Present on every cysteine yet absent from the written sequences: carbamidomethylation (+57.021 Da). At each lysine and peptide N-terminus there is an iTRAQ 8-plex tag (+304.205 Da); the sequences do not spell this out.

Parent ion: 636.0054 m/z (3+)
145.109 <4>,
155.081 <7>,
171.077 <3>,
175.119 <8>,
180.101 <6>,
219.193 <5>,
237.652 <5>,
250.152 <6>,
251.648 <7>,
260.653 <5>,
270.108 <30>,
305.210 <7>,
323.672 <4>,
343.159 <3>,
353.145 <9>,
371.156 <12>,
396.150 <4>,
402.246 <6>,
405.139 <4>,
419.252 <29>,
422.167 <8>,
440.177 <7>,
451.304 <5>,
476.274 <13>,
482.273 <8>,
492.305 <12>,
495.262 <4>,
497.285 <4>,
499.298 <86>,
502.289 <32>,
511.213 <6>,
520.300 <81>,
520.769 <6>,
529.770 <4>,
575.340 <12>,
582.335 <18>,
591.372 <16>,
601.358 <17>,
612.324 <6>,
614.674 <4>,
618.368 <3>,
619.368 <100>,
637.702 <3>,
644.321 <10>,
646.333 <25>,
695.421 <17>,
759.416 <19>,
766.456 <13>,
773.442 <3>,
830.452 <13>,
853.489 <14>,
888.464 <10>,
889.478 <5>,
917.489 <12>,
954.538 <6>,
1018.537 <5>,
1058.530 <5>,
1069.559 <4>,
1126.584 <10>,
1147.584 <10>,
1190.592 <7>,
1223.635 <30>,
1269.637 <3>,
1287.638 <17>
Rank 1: NTVPGDTSALM(+15.99)PGGIR
Estimated probability: 99%
Modified residues: oxidation on M11
Precursor error: +0.6 ppm
Bonds covered: 13 of 15
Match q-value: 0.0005
Protein: Serine hydroxymethyltransferase (PTTT1_LOCUS3759, A0A8J9SY72)
Protein positions: 261-276
Residues whose order the peaks leave open: G13-I15
Assignments:
155.081	internal PG
175.119	y1
250.152	y5++
270.108	internal PGD
305.210	whole tag
323.672	y6++
371.156	internal PGDT
402.246	y4
419.252	b1
482.273	y5-NH3
492.305	a2
499.298	y5
502.289	b2-H2O
520.300	b2
582.335	y6-CH4SO
591.372	a3
601.358	b3-H2O
612.324	y13-CH4SO++
614.674	precursor-CH4SO+++
619.368	b3
644.321	y13++
646.333	y6
695.421	y7-CH4SO
759.416	y7
766.456	y8-CH4SO
773.442	b5
830.452	y8
853.489	y9-CH4SO
888.464	b6
917.489	y9
954.538	y10-CH4SO
1018.537	y10
1058.530	b8-H2O
1069.559	y11-CH4SO
1126.584	y12-CH4SO
1147.584	b9
1190.592	y12
1223.635	y13-CH4SO
1269.637	y13-H2O
1287.638	y13

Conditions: Sample from Phaeodactylum tricornutum. The sample: material: cells. The protease used was trypsin. The instrument was LTQ Orbitrap Velos.